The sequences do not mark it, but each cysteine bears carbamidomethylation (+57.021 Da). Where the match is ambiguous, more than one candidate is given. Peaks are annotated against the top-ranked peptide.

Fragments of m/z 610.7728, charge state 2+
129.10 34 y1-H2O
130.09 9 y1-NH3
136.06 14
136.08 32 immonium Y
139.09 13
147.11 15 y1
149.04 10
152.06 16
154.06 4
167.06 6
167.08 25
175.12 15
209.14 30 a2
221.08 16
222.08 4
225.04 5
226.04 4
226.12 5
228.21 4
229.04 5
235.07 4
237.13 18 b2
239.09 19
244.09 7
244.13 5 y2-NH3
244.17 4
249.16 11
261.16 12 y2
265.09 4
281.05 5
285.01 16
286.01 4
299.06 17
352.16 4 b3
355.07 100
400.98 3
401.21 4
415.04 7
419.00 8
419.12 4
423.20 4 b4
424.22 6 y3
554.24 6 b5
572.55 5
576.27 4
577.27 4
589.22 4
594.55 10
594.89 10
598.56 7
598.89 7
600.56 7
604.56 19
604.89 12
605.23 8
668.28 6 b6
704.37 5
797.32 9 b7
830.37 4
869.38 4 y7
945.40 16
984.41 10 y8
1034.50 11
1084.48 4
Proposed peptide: HVDAMNEYNK [confident]
Chemical formula: C51H77N15O18S
Mass error: +1.5 ppm
Matched intensity: 29%
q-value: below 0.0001
From protein: Tetratricopeptide repeat protein 14 (TTC14, Q96N46)
Position in protein: 323-332
Species: Homo sapiens
Measured neutral mass: 1219.531 Da

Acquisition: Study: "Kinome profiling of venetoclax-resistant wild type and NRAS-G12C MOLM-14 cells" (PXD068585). Sample: Homo sapiens. Sample conditions: strain: MOLM-14; material: cells; genotype: NRAS G12C; extract: multiplexed kinase inhibitor bead enrichment. Protein digestion was performed with trypsin. MS2 spectra: HCD, acquired on Q Exactive HF.